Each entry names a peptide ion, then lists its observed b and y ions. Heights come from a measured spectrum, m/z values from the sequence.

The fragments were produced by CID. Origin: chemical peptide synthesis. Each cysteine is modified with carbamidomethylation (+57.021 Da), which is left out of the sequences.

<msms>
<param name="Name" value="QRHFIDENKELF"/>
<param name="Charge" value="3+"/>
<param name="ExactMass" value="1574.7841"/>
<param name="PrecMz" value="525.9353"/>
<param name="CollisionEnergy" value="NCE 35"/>
<mass_to_charge>682.378 705.860 390.200 894.420 504.256 422.226 341.693 569.294 649.318 166.086 285.167 399.206 779.393 325.679 650.351 279.170 463.728 646.320 584.797 211.617 447.714 536.308 408.213 724.370 797.405 1007.504 577.790</mass_to_charge>
<RelativeIntensity>100 68 55 41 39 36 33 32 32 28 28 23 22 20 19 13 13 13 12 9 9 6 4 4 4 4 3</RelativeIntensity>
<ann>"b5" "b11++" "y6++" "y7" "y8++" "b3" "b5++" "b4" "b10++" "y1" "b2" "b6++" "y6" "y5++" "y5" "y2" "b7++" "y10++" "b9++" "b3++" "y7++" "y4" "y3" "y11++" "b6" "y8" "y9++"</ann>
</msms>

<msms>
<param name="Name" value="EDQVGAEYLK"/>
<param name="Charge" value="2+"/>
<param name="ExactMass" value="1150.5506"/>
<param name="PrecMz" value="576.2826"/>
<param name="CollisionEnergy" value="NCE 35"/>
<mass_to_charge>680.361 552.303 454.248 779.430 511.761 623.340 423.260 472.204 373.135 907.488 892.368 1005.452 260.197 600.262 729.305</mass_to_charge>
<RelativeIntensity>100 27 25 23 17 12 9 9 6 4 3 3 2 2 2</RelativeIntensity>
<ann>"y6" "y4" "y8++" "y7" "y9++" "y5" "y3" "b4" "b3" "y8" "b8" "b9" "y2" "b6" "b7"</ann>
</msms>

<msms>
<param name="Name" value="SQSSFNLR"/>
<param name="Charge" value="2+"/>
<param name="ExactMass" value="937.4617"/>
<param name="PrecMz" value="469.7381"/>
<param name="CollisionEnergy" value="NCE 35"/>
<mass_to_charge>723.378 216.098 636.346 288.203 549.314 303.130 402.246 175.119 426.222 390.162 537.230 764.357</mass_to_charge>
<RelativeIntensity>100 47 22 11 9 7 5 4 3 2 1 1</RelativeIntensity>
<ann>"y6" "b2" "y5" "y2" "y4" "b3" "y3" "y1" "y7++" "b4" "b5" "b7"</ann>
</msms>

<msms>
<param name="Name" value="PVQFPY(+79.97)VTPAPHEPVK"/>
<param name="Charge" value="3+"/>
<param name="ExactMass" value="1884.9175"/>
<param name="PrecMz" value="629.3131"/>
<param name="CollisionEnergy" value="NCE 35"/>
<mass_to_charge>781.376 707.831 874.478 437.743 706.388 472.255 325.187 353.698 772.353 488.267 1012.454 911.406 845.405 812.338 870.413 343.234 975.526 777.425 197.128 659.316 609.336 894.940 537.801 569.308 1074.594 1180.544 305.171 389.216</mass_to_charge>
<RelativeIntensity>100 76 68 66 52 40 31 30 25 22 22 21 20 14 13 11 9 8 7 6 4 4 3 3 3 3 2 1</RelativeIntensity>
<ann>"y13++" "b12++" "y8" "y8++" "y6" "b4" "b3" "y6++" "b13++" "y9++" "b8" "b7" "y14++" "b6" "b15++" "y3" "y9" "y7" "b2" "y11++" "y5" "y15++" "y10++" "b5" "y10" "b10" "y5++" "y7++"</ann>
</msms>

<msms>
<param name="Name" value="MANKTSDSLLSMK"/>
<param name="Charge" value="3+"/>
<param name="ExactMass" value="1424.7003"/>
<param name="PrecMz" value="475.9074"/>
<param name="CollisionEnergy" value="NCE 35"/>
<mass_to_charge>365.185 647.837 612.319 397.210 591.353 678.385 374.668 203.085 445.223 531.268 239.638 278.153 546.270 339.696 748.329 793.412 633.302 574.784 555.297 317.128 948.445 296.180 478.269 640.305 835.361 147.113 440.726 491.250 183.096 273.639 880.444 223.115 981.492</mass_to_charge>
<RelativeIntensity>100 99 73 59 53 46 44 27 25 25 24 20 20 18 18 18 15 13 12 11 10 9 9 9 9 8 8 8 5 5 5 3 3</RelativeIntensity>
<ann>"y3" "y12++" "y11++" "y7++" "y5" "y6" "b7++" "b2" "b4" "b10++" "y4++" "y2" "b5" "y6++" "b7" "y7" "b6" "b11++" "y10++" "b3" "b9" "y5++" "y4" "b12++" "b8" "y1" "y8++" "y9++" "y3++" "b5++" "y8" "b4++" "y9"</ann>
</msms>

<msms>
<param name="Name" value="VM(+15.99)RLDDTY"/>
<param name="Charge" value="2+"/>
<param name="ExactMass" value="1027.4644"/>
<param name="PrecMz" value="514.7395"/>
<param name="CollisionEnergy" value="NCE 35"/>
<mass_to_charge>424.203 847.398 182.081 316.165 746.350 283.129 631.323 403.212 782.368 247.111 373.679 626.267 929.403 391.688 465.205 398.156</mass_to_charge>
<RelativeIntensity>100 58 32 31 23 17 14 11 9 7 7 4 4 3 3 2</RelativeIntensity>
<ann>"b7++" "b7" "y1" "b5++" "b6" "y2" "b5" "b3" "y6" "b2" "b6++" "y5" "y7" "y6++" "y7++" "y3"</ann>
</msms>

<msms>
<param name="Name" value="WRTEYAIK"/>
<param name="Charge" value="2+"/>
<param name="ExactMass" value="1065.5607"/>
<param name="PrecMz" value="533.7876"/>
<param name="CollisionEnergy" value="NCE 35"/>
<mass_to_charge>920.462 807.378 573.278 494.297 736.341 260.197 724.388 404.193 331.234 343.188 444.235 460.735</mass_to_charge>
<RelativeIntensity>100 82 22 21 11 10 9 8 4 4 1 1</RelativeIntensity>
<ann>"b7" "b6" "b4" "y4" "b5" "y2" "y6" "b6++" "y3" "b2" "b3" "b7++"</ann>
</msms>

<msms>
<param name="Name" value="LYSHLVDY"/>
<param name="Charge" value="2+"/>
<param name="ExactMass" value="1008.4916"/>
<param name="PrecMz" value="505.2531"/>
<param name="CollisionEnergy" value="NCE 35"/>
<mass_to_charge>713.398 828.425 297.108 733.352 182.081 414.716 277.155 251.126 614.330 896.415 396.177 357.203 448.711</mass_to_charge>
<RelativeIntensity>100 74 71 47 33 24 12 10 10 7 4 2 1</RelativeIntensity>
<ann>"b6" "b7" "y2" "y6" "y1" "b7++" "b2" "b4++" "b5" "y7" "y3" "b6++" "y7++"</ann>
</msms>

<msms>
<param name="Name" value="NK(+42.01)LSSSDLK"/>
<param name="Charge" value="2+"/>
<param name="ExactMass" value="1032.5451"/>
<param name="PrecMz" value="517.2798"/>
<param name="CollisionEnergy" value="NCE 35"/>
<mass_to_charge>749.404 285.156 636.320 398.240 260.197 774.363 549.288 460.258 485.272 462.256 887.447 375.224 572.304</mass_to_charge>
<RelativeIntensity>100 69 62 29 18 18 13 11 9 5 3 2 1</RelativeIntensity>
<ann>"y7" "b2" "y6" "b3" "y2" "b7" "y5" "y8++" "b4" "y4" "b8" "y3" "b5"</ann>
</msms>

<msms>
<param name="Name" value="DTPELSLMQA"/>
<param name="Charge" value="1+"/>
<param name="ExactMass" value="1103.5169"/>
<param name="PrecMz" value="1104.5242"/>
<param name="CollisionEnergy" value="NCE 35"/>
<mass_to_charge>1015.477 887.418 888.450 756.377 989.497 643.293 549.270 662.354 556.261 443.177 462.238 791.397</mass_to_charge>
<RelativeIntensity>100 89 49 23 7 6 4 4 3 1 1 1</RelativeIntensity>
<ann>"b9" "b8" "y8" "b7" "y9" "b6" "y5" "y6" "b5" "b4" "y4" "y7"</ann>
</msms>

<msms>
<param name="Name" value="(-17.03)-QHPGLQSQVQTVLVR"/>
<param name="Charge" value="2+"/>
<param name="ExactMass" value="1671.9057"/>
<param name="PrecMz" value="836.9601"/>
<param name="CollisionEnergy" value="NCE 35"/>
<mass_to_charge>712.915 1029.605 1157.664 715.446 814.515 644.315 387.271 942.573 516.257 587.388 403.172 958.474 859.406 1086.533 1286.649 1424.822 1498.801 486.340 731.347 1270.748 1327.769 1399.733 249.098 274.187</mass_to_charge>
<RelativeIntensity>100 23 13 10 10 9 6 6 5 5 4 4 3 3 3 3 3 2 2 2 2 2 1 1</RelativeIntensity>
<ann>"y13++" "y9" "y10" "y6" "y7" "b6" "y3" "y8" "b5" "y5" "b4" "b9" "b8" "b10" "b12" "y13" "b14" "y4" "b7" "y11" "y12" "b13" "b2" "y2"</ann>
</msms>

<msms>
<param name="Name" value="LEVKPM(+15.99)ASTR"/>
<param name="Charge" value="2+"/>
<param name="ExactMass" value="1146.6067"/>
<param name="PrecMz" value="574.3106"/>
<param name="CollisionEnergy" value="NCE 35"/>
<mass_to_charge>678.324 453.247 243.134 403.713 436.731 806.419 905.487 342.202 339.666 517.769 470.297 872.455 363.199 434.236 567.350 973.502 175.119</mass_to_charge>
<RelativeIntensity>100 74 21 19 15 12 11 9 8 6 3 3 2 2 2 2 1</RelativeIntensity>
<ann>"y6" "y8++" "b2" "y7++" "b8++" "y7" "y8" "b3" "y6++" "y9++" "b4" "b8" "y3" "y4" "b5" "b9" "y1"</ann>
</msms>

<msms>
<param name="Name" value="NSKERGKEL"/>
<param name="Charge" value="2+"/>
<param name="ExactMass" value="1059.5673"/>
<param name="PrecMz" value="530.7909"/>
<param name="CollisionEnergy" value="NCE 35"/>
<mass_to_charge>465.244 473.769 400.722 731.405 430.253 800.437 602.362 859.500 446.261 459.220 929.480 615.321 261.145 672.342 330.177 389.239 202.082 223.634 230.114 301.685 366.206 946.532</mass_to_charge>
<RelativeIntensity>100 79 42 24 23 22 15 11 7 7 7 6 4 4 3 3 2 1 1 1 1 1</RelativeIntensity>
<ann>"b8++" "y8++" "b7++" "y6" "y7++" "b7" "y5" "y7" "y4" "b4" "b8" "b5" "y2" "b6" "b3" "y3" "b2" "y4++" "b4++" "y5++" "y6++" "y8"</ann>
</msms>